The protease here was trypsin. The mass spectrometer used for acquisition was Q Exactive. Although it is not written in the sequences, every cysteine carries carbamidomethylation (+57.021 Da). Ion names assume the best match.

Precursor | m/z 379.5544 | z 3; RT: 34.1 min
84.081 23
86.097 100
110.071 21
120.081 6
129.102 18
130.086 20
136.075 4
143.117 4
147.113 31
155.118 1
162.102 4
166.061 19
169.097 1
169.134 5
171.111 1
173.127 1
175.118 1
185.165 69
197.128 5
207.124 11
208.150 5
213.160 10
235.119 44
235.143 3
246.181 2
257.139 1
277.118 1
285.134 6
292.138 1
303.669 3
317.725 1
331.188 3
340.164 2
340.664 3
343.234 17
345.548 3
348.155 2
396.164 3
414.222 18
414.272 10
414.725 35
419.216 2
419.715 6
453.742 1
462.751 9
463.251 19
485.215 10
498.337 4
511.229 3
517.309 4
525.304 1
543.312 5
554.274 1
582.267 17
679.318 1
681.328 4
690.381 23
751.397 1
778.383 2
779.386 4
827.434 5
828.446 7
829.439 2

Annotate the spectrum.
84.081 Imm-K-NH3
86.097 Imm-L/I
110.071 Imm-H
120.081 Imm-F
129.102 y1-H2O
130.086 y1-NH3
147.113 y1
169.097 internal AP
169.134 internal VP-CO
185.165 a2
197.128 internal VP
207.124 internal PH-CO
213.160 b2
235.119 internal PH
246.181 y2
257.139 internal HF-CO
277.118 internal FE
285.134 internal HF
343.234 y3
348.155 internal FEA
414.222 y7(2+)
414.272 y4
453.742 y8-H2O(2+)
462.751 y8(2+)
485.215 internal HFEA
511.229 internal PHFE
525.304 y5-H2O
543.312 y5
582.267 internal PHFEA
679.318 internal PHFEAP
690.381 y6
827.434 y7

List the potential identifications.
LVPHFEAPVK
Estimated confidence: very high, 99%

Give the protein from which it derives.
Glutamine synthetase (glnA, A0AA89CCD6, Burkholderia cepacia), residues 325 to 334 (other genes whose proteins hold it: 2).

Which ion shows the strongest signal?
m/z 86.097 = Imm-L/I; the immonium ion of leucine or isoleucine.